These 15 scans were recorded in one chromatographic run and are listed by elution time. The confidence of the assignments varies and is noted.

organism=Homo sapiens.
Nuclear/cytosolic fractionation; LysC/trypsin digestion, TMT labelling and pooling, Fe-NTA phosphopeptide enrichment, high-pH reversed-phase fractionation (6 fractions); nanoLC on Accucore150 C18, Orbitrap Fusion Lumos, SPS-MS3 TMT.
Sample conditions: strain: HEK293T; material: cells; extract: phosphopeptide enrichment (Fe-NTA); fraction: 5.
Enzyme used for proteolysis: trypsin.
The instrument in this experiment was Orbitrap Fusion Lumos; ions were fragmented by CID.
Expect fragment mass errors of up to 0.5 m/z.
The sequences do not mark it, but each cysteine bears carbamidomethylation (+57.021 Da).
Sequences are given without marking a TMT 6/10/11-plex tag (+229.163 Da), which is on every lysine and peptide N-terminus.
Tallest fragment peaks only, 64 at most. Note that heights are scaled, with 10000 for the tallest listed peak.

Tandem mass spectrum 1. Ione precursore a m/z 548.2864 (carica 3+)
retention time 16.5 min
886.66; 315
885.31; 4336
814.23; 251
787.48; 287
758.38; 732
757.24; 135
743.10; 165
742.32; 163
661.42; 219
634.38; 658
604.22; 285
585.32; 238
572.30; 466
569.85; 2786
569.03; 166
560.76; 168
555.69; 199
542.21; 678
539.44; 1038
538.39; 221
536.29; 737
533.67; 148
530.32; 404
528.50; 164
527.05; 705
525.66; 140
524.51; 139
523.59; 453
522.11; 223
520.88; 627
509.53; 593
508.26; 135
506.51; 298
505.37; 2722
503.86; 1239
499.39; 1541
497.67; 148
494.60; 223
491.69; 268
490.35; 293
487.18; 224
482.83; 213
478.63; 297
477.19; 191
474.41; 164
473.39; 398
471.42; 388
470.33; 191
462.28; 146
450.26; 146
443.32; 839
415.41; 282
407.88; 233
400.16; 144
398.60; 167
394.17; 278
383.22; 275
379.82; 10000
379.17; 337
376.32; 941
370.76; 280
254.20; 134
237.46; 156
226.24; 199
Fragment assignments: {"376.32": "y(1)", "505.37": "y(2)", "661.42": "y(4)", "758.38": "y(5)", "379.82": "y(5)++", "415.41": "y(6)++", "886.66": "y(7)", "407.88": "b(6)++", "885.31": "b(7)", "569.85": "b(10)++", "634.38": "b(11)++", "572.30": "b(4)-H3PO4", "787.48": "b(7)-H3PO4", "585.32": "b(11)-H3PO4++", "506.51": "y(2) 13C"}
Peptide candidates:
1. S[Phospho]ATTSGAPGVEK (about even, 45%)
2. SATTS[Phospho]GAPGVEK (less likely, 30%)
3. SAT[Phospho]TSGAPGVEK (less likely, 15%)
4. SATT[Phospho]SGAPGVEK (less likely, 5%)
Same sequence; the site is what is uncertain.

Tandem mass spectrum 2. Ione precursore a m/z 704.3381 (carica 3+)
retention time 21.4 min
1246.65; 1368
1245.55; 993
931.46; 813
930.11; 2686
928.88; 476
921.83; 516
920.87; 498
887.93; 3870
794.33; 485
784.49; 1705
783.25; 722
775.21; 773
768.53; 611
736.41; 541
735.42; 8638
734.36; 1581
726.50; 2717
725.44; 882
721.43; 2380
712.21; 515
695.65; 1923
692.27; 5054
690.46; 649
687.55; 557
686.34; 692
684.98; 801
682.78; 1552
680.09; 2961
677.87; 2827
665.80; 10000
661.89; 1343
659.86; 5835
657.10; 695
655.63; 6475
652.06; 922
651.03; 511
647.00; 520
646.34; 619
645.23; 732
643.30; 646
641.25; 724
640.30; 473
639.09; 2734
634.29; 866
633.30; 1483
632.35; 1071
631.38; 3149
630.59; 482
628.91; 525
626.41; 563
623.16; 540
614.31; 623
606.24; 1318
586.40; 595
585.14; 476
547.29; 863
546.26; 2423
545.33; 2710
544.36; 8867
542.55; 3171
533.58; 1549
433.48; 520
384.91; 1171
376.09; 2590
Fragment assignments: {"544.36": "y(3)", "631.38": "y(4)", "768.53": "y(5)", "384.91": "y(5)++", "542.55": "y(8)++", "784.49": "b(13)++", "677.87": "y(11)-H3PO4++", "734.36": "y(12)-H3PO4++", "641.25": "b(5)-H2O", "1245.55": "b(11)-H3PO4", "692.27": "b(12)-H3PO4++", "735.42": "b(13)-H3PO4++", "545.33": "y(3) 13C", "632.35": "y(4) 13C"}
Peptide candidates:
1. GSGDISS[Phospho]DSIDHSPAK (about even, 40%)
2. GSGDIS[Phospho]SDSIDHSPAK (less likely, 35%)
3. GSGDISSDS[Phospho]IDHSPAK (less likely, 25%)
Same sequence; the site is what is uncertain.

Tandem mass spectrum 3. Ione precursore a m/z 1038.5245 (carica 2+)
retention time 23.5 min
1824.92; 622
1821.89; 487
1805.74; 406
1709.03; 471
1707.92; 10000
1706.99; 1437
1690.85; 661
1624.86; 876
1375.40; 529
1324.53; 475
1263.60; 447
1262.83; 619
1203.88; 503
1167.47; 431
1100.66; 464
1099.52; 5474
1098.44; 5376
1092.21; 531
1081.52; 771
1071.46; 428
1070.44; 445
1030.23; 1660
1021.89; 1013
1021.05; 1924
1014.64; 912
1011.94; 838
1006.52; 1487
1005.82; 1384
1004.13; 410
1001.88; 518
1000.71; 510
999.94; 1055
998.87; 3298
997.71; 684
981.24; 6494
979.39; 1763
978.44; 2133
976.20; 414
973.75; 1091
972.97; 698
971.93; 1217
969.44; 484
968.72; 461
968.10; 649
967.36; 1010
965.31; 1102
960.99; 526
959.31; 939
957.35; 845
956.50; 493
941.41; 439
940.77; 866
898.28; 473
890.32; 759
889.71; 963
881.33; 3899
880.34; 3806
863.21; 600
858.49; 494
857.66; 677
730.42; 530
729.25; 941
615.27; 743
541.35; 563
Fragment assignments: {"881.33": "y(7)", "978.44": "y(8)", "615.27": "b(4)", "729.25": "b(5)", "1098.44": "b(8)", "541.35": "y(5)-H3PO4", "863.21": "y(7)-H2O", "880.34": "y(8)-H3PO4", "967.36": "b(7)-H2O", "1081.52": "b(8)-NH3", "1706.99": "b(14)-H3PO4", "957.35": "a(7)", "1070.44": "a(8)", "1030.23": "p-NH3++", "730.42": "b(5) 13C"}
Peptide candidates:
1. GLSQNQQIPQNSVT[Phospho]PR (about even, 60%)
2. GLSQNQQIPQNS[Phospho]VTPR (less likely, 25%)
Same sequence; the site is what is uncertain.

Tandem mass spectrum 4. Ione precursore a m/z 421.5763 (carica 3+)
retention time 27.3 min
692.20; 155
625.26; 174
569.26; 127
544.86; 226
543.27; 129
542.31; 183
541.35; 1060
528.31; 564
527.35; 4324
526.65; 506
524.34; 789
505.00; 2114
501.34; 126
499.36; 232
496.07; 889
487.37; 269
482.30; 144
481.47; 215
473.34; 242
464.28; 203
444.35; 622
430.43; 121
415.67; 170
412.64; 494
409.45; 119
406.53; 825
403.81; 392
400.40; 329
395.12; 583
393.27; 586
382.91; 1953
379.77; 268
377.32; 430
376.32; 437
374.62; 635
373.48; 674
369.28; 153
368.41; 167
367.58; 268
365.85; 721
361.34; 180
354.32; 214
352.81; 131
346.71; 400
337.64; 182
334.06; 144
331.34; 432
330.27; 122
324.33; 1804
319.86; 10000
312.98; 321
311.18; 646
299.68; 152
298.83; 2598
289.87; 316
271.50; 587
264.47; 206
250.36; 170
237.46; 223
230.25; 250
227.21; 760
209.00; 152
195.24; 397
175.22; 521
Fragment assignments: {"175.22": "y(1)", "541.35": "y(4)", "319.86": "y(5)++", "544.86": "b(7)++", "527.35": "b(3)-H3PO4", "496.07": "b(7)-H3PO4++", "528.31": "b(3)-H3PO4 13C", "542.31": "y(4) 13C"}
Peptide candidates:
1. TLT[Phospho]PPLRR (more likely than not, 65%)
2. T[Phospho]LTPPLRR (less likely, 30%)
Same sequence; the site is what is uncertain.

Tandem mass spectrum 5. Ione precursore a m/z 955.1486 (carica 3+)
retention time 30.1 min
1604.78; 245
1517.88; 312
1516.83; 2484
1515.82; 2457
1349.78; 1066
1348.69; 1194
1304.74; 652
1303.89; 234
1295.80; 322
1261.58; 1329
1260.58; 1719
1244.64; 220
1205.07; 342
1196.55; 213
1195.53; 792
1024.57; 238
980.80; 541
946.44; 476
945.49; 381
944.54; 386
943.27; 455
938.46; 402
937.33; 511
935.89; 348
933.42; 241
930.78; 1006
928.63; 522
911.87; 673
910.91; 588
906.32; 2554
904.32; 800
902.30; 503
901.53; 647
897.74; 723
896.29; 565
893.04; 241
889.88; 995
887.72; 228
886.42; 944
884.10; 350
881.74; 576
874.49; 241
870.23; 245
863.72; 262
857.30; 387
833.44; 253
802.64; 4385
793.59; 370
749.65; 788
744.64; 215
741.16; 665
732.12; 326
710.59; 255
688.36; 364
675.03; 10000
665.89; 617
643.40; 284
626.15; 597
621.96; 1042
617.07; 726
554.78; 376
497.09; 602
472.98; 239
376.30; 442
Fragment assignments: {"376.30": "y(1)", "688.36": "y(5)", "886.42": "y(7)", "1348.69": "y(11)", "675.03": "y(11)++", "710.59": "y(12)++", "802.64": "y(14)++", "833.44": "b(6)", "904.32": "b(7)", "1260.58": "b(11)", "1515.82": "b(14)", "1244.64": "b(24)++", "1024.57": "y(20)-H3PO4++", "889.88": "b(17)-H2O++", "1195.53": "b(24)-H3PO4++", "1261.58": "b(11) 13C", "1349.78": "y(11) 13C", "1516.83": "b(14) 13C"}
Peptide candidates:
1. AQTSTDAPTSAPSAPPST[Phospho]PTPSAGK (about even, 50%)
2. AQTSTDAPTSAPSAPPS[Phospho]TPTPSAGK (less likely, 35%)
3. AQTSTDAPTSAPSAPPSTPT[Phospho]PSAGK (less likely, 5%)
Same sequence; the site is what is uncertain.

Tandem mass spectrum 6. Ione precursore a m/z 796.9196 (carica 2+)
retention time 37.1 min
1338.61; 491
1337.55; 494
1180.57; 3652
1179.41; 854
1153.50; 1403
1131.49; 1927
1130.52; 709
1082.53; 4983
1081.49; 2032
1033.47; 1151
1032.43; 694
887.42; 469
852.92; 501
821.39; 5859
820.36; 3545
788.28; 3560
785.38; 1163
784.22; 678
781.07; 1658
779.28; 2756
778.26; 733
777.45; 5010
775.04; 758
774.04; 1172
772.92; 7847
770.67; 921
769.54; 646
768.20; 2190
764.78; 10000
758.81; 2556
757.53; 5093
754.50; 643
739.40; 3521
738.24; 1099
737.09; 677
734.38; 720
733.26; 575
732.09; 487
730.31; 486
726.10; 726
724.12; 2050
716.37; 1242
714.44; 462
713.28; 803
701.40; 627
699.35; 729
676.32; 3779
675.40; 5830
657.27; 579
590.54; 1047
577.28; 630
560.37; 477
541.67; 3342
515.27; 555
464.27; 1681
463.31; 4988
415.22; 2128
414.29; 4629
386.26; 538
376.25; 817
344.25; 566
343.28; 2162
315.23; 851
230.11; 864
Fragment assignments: {"376.25": "y(1)", "463.31": "y(2)", "675.40": "y(4)", "1082.53": "y(7)", "343.28": "b(1)", "414.29": "b(2)", "1130.52": "b(8)", "560.37": "y(3)-H2O", "887.42": "y(6)-H3PO4", "1081.49": "y(8)-H3PO4", "820.36": "b(6)-H3PO4", "1032.43": "b(8)-H3PO4", "315.23": "a(1)", "386.26": "a(2)", "541.67": "y(7)++ or y(8)-H3PO4++", "590.54": "y(8)++ or b(4)-H2O", "788.28": "p-H2O++", "464.27": "y(2) 13C"}
Peptide candidates:
1. IAPPET[Phospho]PDSK (almost certain, 99%)

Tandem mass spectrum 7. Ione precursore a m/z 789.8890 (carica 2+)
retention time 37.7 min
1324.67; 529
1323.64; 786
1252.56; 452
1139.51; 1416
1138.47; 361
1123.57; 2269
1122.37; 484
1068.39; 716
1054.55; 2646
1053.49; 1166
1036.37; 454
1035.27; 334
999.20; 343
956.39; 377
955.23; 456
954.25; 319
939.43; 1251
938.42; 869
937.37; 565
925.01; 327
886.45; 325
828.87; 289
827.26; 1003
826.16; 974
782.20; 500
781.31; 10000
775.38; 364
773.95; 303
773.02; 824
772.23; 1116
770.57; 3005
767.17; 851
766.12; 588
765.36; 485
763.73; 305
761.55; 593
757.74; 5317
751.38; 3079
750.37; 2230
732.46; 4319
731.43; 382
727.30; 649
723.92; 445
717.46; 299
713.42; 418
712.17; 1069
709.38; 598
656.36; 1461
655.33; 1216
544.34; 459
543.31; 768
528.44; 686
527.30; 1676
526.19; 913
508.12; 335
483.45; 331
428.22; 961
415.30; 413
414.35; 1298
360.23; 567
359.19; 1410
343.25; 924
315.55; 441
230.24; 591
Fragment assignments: {"359.19": "y(3)", "526.19": "y(4)", "770.57": "y(6)", "343.25": "b(1)", "414.35": "b(2)", "527.30": "b(3)", "655.33": "b(4)", "712.17": "b(5)", "938.42": "b(7)", "1053.49": "b(8)", "428.22": "y(4)-H3PO4", "508.12": "y(4)-H2O", "543.31": "y(5)-H3PO4", "826.16": "y(8)-H3PO4", "954.25": "y(9)-H3PO4", "1035.27": "y(9)-NH3", "1138.47": "y(11)-H3PO4", "1036.37": "b(8)-NH3", "1122.37": "b(9)-H3PO4", "781.31": "p-H2O++", "415.30": "b(2) 13C", "528.44": "b(3) 13C"}
Peptide candidates:
1. LAIQGPEDS[Phospho]PSR (highly likely, 95%)

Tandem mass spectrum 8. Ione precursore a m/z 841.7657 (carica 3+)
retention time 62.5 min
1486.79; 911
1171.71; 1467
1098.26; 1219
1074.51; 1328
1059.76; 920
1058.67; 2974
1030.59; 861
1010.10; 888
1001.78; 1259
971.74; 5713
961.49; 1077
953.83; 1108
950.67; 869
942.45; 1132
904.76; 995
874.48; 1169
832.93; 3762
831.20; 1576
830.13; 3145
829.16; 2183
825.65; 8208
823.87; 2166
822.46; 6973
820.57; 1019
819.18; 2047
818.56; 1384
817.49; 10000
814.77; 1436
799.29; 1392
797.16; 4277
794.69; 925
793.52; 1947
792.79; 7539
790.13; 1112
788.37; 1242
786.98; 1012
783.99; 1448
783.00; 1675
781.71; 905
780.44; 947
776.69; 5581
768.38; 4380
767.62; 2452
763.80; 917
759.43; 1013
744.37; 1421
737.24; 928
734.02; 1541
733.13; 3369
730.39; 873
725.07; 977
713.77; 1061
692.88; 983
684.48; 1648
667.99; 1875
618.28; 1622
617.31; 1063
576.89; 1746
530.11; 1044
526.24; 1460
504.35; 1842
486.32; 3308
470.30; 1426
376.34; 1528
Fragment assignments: {"376.34": "y(1)", "504.35": "y(2)", "617.31": "y(3)", "874.48": "y(5)", "971.74": "y(6)", "1058.67": "y(7)", "530.11": "y(7)++", "1171.71": "y(8)", "1486.79": "y(11)", "744.37": "y(11)++", "950.67": "y(15)++", "576.89": "b(8)++", "733.13": "b(11)++", "825.65": "b(13)++", "1074.51": "b(17)++", "526.24": "b(3)-H3PO4", "817.49": "b(5)-H2O", "470.30": "b(7)-H3PO4++", "618.28": "b(9)-H2O++", "667.99": "b(10)-H2O++", "684.48": "b(11)-H3PO4++", "961.49": "b(16)-H3PO4++", "486.32": "y(2)-H2O or y(6)++", "776.69": "b(13)-H3PO4++ or b(12)++", "818.56": "b(5)-H2O 13C", "1059.76": "y(7) 13C"}
Peptide candidates:
1. RAS[Phospho]PNSDDTVLSPQELQK (highly likely, 90%)
2. RASPNS[Phospho]DDTVLSPQELQK (less likely, 10%)
Same sequence; the site is what is uncertain.

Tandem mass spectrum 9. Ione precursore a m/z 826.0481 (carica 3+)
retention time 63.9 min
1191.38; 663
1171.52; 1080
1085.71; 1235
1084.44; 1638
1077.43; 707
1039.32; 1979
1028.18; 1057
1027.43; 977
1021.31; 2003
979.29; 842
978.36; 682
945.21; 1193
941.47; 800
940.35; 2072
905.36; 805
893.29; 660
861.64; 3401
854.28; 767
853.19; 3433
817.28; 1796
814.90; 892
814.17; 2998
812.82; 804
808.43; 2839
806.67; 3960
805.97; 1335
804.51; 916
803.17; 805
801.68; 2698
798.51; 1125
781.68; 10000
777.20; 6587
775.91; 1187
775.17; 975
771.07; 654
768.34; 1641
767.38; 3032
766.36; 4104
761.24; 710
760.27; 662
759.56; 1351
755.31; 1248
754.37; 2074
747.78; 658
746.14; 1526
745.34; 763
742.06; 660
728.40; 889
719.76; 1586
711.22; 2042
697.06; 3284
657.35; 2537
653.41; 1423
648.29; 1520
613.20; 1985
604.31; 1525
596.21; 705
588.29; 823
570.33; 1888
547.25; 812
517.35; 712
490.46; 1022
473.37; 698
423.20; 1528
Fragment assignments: {"423.20": "y(3)", "570.33": "y(4)", "766.36": "y(6)", "853.19": "y(7)", "940.35": "y(8)", "1027.43": "y(9)", "1084.44": "y(10)", "1171.52": "y(11)", "861.64": "y(16)++", "517.35": "b(3)", "588.29": "b(4)", "1077.43": "b(8)", "1191.38": "b(9)", "596.21": "b(9)++", "653.41": "b(10)++", "697.06": "b(11)++", "657.35": "b(5)-H3PO4", "754.37": "b(6)-H3PO4", "604.31": "b(10)-H3PO4++", "719.76": "b(13)-H3PO4++", "806.67": "b(15)-H3PO4++", "978.36": "b(18)-H3PO4++", "812.82": "y(15)++ or b(14)++", "854.28": "y(7) 13C", "941.47": "y(8) 13C"}
Peptide candidates:
1. GTEAS[Phospho]PPQNNSGSSSPVFTFR (almost certain, 99%)

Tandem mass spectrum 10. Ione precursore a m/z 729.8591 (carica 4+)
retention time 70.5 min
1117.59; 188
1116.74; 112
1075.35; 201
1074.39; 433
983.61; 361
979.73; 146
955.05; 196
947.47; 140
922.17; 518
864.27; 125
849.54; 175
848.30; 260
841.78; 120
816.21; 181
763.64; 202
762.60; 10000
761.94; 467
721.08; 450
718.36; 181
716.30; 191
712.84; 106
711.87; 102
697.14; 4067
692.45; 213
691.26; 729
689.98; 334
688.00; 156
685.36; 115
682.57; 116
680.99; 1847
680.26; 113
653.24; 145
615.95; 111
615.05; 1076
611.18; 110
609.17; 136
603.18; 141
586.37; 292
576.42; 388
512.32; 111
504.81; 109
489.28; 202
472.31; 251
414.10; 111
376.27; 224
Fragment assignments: {"376.27": "y(1)", "489.28": "y(2)", "586.37": "y(3)", "922.17": "y(15)++", "615.05": "y(15)+++", "1074.39": "b(7)", "983.61": "b(16)++"}
Peptide candidates:
1. EIPFNEDPNPNTHSSGPST[Phospho]PLK (more likely than not, 65%)
2. EIPFNEDPNPNTHSSGPS[Phospho]TPLK (less likely, 25%)
Same sequence; the site is what is uncertain.

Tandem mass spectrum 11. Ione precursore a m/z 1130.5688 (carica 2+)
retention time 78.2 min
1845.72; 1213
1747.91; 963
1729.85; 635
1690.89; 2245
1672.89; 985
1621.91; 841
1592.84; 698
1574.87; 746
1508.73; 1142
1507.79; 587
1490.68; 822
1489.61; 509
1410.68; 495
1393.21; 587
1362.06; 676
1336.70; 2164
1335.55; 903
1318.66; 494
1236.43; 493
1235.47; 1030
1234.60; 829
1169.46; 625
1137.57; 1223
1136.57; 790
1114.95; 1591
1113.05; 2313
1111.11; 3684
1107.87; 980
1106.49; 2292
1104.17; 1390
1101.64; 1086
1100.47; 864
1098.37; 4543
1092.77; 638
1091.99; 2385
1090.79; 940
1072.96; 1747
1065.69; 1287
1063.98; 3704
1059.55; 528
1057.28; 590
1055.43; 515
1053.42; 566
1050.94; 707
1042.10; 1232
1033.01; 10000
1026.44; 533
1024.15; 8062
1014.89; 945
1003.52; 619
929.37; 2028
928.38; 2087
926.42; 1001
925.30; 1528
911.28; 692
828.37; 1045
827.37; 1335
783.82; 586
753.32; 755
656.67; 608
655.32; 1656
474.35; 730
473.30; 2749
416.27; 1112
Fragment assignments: {"473.30": "y(2)", "753.32": "y(4)", "925.30": "y(6)", "1024.15": "y(7)", "1137.57": "y(8)", "1234.60": "y(9)", "1690.89": "y(13)", "1747.91": "y(14)", "416.27": "b(2)", "1026.44": "b(8)", "1335.55": "b(11)", "1507.79": "b(13)", "655.32": "y(4)-H3PO4", "827.37": "y(6)-H3PO4", "1136.57": "y(9)-H3PO4", "1672.89": "y(13)-H2O", "1729.85": "y(14)-H2O", "928.38": "b(8)-H3PO4", "1318.66": "b(11)-NH3", "1489.61": "b(13)-H2O", "474.35": "y(2) 13C"}
Peptide candidates:
1. SVPGTTSS[Phospho]PLVGDIS[Phospho]PK (about even, 40%)
2. SVPGTT[Phospho]SSPLVGDIS[Phospho]PK (less likely, 20%)
3. SVPGT[Phospho]TSSPLVGDIS[Phospho]PK (less likely, 20%)
4. SVPGTTS[Phospho]SPLVGDIS[Phospho]PK (less likely, 15%)
Same sequence; the site is what is uncertain.

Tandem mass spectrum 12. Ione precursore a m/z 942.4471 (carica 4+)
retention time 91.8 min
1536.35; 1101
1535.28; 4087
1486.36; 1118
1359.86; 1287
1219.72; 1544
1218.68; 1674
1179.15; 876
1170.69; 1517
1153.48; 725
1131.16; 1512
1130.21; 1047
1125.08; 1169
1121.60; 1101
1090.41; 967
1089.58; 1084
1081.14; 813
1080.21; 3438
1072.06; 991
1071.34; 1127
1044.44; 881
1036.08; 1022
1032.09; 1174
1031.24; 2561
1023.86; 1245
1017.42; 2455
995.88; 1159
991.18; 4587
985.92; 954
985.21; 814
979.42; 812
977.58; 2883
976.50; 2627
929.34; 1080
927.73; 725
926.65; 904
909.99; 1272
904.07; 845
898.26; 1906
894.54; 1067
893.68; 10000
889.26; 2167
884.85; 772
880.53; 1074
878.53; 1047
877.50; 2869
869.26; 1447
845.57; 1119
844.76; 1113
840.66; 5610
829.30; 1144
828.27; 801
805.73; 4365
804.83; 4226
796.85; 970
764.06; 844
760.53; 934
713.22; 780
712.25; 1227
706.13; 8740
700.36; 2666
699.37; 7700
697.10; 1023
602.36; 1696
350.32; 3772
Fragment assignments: {"602.36": "y(3)", "699.37": "y(4)", "350.32": "y(4)++", "706.13": "y(11)++", "804.83": "y(13)++", "840.66": "y(14)++", "898.26": "y(15)++", "1153.48": "y(20)++", "877.50": "b(6)", "976.50": "b(7)", "1089.58": "b(8)", "1218.68": "b(9)", "1044.44": "b(17)++", "1080.21": "b(18)++", "1179.15": "b(20)++", "1031.24": "b(18)-H3PO4++", "1130.21": "b(20)-H3PO4++", "700.36": "y(4) 13C", "878.53": "b(6) 13C", "1219.72": "b(9) 13C"}
Peptide candidates:
1. ASQFTIVLEDEGS[Phospho]QGTDAPTPGNAENEPPEK (about even, 55%)
2. ASQFTIVLEDEGSQGT[Phospho]DAPTPGNAENEPPEK (less likely, 30%)
Same sequence; the site is what is uncertain.

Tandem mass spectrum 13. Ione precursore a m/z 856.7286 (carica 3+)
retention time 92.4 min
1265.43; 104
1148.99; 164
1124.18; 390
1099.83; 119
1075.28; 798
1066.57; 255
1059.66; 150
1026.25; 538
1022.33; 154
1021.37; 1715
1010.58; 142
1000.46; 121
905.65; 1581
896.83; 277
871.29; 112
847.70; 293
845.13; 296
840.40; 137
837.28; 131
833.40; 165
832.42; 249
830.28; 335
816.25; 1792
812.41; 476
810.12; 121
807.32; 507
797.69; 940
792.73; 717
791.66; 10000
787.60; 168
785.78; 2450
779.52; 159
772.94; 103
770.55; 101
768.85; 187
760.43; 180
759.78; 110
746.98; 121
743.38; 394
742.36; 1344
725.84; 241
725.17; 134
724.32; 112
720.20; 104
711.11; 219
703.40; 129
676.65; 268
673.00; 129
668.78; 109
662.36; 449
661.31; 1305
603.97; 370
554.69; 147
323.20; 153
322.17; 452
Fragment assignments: {"322.17": "y(2)", "661.31": "y(5)", "603.97": "b(8)++", "1124.18": "b(17)++", "1021.37": "y(9)-H3PO4", "711.11": "y(12)-H3PO4++", "807.32": "y(13)-H2O++", "742.36": "b(5)-H3PO4", "676.65": "b(10)-H3PO4++", "905.65": "b(14)-H3PO4++", "1075.28": "b(17)-H3PO4++", "812.41": "a(5)", "816.25": "y(13)++ or y(14)-H3PO4++", "662.36": "y(5) 13C", "743.38": "b(5)-H3PO4 13C", "1022.33": "y(9)-H3PO4 13C"}
Peptide candidates:
1. ELSNS[Phospho]PLRENSFGS[Phospho]PLEFR (more likely than not, 80%)
2. ELS[Phospho]NSPLRENSFGS[Phospho]PLEFR (less likely, 15%)
Same sequence; the site is what is uncertain.

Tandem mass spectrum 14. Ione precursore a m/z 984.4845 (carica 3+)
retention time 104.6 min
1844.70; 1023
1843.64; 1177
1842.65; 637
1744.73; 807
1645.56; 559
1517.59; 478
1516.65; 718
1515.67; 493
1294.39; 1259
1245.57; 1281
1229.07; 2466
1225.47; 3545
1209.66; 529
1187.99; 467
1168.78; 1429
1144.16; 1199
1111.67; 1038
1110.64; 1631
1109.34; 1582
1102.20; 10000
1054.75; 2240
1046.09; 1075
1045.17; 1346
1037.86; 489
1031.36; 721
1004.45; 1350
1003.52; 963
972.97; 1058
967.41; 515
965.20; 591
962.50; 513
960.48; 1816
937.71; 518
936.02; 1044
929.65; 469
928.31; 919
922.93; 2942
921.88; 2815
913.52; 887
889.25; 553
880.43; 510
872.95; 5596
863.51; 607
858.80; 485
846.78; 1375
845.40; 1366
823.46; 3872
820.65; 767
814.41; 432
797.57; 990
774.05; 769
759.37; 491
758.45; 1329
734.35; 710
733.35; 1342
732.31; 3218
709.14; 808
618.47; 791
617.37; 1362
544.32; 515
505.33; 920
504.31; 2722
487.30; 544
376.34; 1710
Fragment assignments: {"376.34": "y(1)", "504.31": "y(2)", "617.37": "y(3)", "732.31": "y(4)", "845.40": "y(5)", "1109.34": "y(7)", "544.32": "b(3)", "1515.67": "b(11)", "758.45": "b(11)++", "1842.65": "b(14)", "921.88": "b(14)++", "1003.52": "b(15)++", "1110.64": "b(17)++", "487.30": "y(2)-NH3", "774.05": "b(12)-H3PO4++", "1645.56": "b(13)-H3PO4", "863.51": "b(13)-H2O++", "1744.73": "b(14)-H3PO4", "1045.17": "b(16)-H2O++", "709.14": "b(10)++ or b(11)-H3PO4++", "505.33": "y(2) 13C", "733.35": "y(4) 13C"}
Peptide candidates:
1. NSITDS[Phospho]QMDDVEVVYTIDIQK (about even, 50%)
2. NSIT[Phospho]DSQMDDVEVVYTIDIQK (less likely, 25%)
3. NS[Phospho]ITDSQMDDVEVVYTIDIQK (less likely, 15%)
Same sequence; the site is what is uncertain.

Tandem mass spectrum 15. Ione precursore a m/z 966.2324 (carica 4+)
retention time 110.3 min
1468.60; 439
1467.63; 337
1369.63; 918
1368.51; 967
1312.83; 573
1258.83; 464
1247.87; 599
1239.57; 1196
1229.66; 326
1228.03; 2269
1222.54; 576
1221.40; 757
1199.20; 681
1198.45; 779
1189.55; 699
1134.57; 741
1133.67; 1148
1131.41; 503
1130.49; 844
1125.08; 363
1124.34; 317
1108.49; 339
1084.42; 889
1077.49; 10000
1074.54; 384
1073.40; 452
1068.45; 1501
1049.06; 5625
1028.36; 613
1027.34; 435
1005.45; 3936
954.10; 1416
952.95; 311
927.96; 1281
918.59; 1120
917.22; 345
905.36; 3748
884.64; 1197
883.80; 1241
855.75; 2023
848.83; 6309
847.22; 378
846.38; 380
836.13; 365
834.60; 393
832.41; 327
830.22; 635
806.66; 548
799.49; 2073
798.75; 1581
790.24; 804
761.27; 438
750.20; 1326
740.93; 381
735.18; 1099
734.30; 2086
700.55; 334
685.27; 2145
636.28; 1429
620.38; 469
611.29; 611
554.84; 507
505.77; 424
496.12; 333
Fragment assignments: {"734.30": "y(8)", "1073.40": "y(11)", "1130.49": "y(12)", "1229.66": "y(13)", "848.83": "y(18)++", "905.36": "y(19)++", "1005.45": "y(21)++", "1077.49": "y(23)++", "1133.67": "y(24)++", "1247.87": "y(26)++", "496.12": "b(2)", "761.27": "b(5)", "1239.57": "b(9)", "1368.51": "b(10)", "1084.42": "b(18)++", "1028.36": "b(8)-H3PO4", "1108.49": "b(8)-H2O", "1221.40": "b(9)-H2O", "1068.45": "y(23)-NH3++ or y(23)-H2O++", "735.18": "y(8) 13C", "1074.54": "y(11) 13C", "1131.41": "y(12) 13C", "1222.54": "b(9)-H2O 13C"}
Peptide candidates:
1. VS[Phospho]PPAS[Phospho]PTLEVELGSAELPLQGAVGPELPPGGGHGR (almost certain, 98%)